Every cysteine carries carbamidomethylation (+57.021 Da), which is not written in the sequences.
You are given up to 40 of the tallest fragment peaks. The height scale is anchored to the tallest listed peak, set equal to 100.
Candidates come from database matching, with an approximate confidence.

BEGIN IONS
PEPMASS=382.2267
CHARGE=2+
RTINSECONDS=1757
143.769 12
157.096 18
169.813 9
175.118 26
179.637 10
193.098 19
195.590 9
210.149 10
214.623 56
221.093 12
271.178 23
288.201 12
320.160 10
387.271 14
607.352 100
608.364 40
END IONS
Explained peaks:
175.118  y_1+ +R
288.201  y_2+ +L
387.271  y_3+ +V
607.352  y_5+ +GY
157.096  b_2+ +GV
271.178  y_2-NH3+
320.160  internal VGY
Possible sequences:
- GVGYVLR: 99%
Precursor mass error: +0.0 ppm | Cleavages seen: 4 of 6 | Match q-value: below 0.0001 | Neutral mass: 762.439 Da | Order taken from the database: G1-V2, G3-Y4

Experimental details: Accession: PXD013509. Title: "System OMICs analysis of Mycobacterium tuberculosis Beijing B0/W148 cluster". Species sampled: Mycobacterium tuberculosis. Experimental condition: material: cells; medium: Middlebrook 7H9 with OADC; extract: whole-cell lysate, in-gel trypsin digest. Peptides were generated by digestion with trypsin. These spectra were measured on Q Exactive.